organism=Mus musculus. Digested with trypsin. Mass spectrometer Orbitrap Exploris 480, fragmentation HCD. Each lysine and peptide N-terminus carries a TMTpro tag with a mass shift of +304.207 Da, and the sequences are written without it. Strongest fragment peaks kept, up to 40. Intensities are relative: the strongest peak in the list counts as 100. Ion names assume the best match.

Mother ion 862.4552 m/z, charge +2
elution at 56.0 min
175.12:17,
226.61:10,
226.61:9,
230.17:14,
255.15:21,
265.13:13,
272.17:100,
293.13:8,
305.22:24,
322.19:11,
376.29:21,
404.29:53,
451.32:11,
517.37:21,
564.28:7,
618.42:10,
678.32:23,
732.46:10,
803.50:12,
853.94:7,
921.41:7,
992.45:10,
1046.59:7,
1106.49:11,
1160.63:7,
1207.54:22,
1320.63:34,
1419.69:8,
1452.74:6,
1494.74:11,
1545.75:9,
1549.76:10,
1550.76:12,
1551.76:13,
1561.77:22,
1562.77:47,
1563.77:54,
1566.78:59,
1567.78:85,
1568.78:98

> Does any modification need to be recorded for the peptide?
None to report.

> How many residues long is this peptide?
12 residues.

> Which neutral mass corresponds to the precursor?
Mass (neutral) 1722.896 Da, computed as (m/z − 1.00728) × 2.

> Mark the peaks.
y_1 +R: 175.12
y_2 +P: 272.17
y_4 +YE: 564.28
y_5 +N: 678.32
y_7 +NE: 921.41
y_8 +A: 992.45
y_9 +N: 1106.49
y_10 +T: 1207.54
y_11 +I: 1320.63
b_1 +V: 404.29
b_2 +I: 517.37
b_3 +T: 618.42
b_4 +N: 732.46
b_5 +A: 803.50
b_7 +NE: 1046.59
b_8 +N: 1160.63
b_10 +YE: 1452.74
y_2-NH3: 255.15
a_1: 376.29
prec-NH3++: 853.94
intact tag: 305.22

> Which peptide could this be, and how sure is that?
VITNANENYEPR [very strong]

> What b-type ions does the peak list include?
b1, b2, b3, b4, b5, b7, b8 and b10.

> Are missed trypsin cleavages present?
There are none.

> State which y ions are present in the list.
y1, y2, y4, y5, y7, y8, y9, y10 and y11.